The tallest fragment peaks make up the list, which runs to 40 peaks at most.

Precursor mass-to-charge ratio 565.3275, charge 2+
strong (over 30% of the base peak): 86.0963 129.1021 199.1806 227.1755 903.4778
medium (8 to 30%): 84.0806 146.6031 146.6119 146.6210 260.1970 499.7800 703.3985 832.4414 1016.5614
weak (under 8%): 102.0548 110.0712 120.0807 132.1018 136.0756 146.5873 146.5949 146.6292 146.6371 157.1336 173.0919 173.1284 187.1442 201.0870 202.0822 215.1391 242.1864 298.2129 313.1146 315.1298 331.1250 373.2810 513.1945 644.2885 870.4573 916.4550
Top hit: LLAENSELKL [high]
Mods: none
Precursor error: +1.2 ppm
Matched intensity: 74%
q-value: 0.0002
From protein: Cyclic AMP-dependent transcription factor ATF-6 beta (ATF6B, Q99941)
Protein positions: 381-390
Species: Homo sapiens
Annotated peaks: {"K-NH3 immonium": 84.0806, "L/I immonium": 86.0963, "E immonium": 102.0548, "y1": 132.1018, "internal AE-CO": 173.0919, "a2": 199.1806, "internal AE": 201.0870, "internal NS": 202.0822, "b2": 227.1755, "y2-H2O": 242.1864, "y2": 260.1970, "b3": 298.2129, "internal ENS-H2O": 313.1146, "internal AEN": 315.1298, "internal ENS": 331.1250, "y3": 373.2810, "b9^2": 499.7800, "y6": 703.3985, "y7": 832.4414, "b8": 870.4573, "y8": 903.4778, "y9": 1016.5614}

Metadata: Sample organism: Homo sapiens. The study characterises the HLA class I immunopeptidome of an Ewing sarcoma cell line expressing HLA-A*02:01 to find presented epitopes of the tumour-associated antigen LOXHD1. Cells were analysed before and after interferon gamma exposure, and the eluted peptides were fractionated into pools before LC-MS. Sample conditions: run type: fraction series; strain: SK-N-MC expressing HLA-A*02:01; material: cells; health: Ewing sarcoma; treatment: interferon gamma; dose: 100 IU/mL; time: 24 h; extract: HLA class I peptides (bb7.2 immunoprecipitation); fraction: 2. Take into account that no protease digestion was applied to these peptides. Fragment spectra were generated by HCD and measured on Orbitrap Fusion.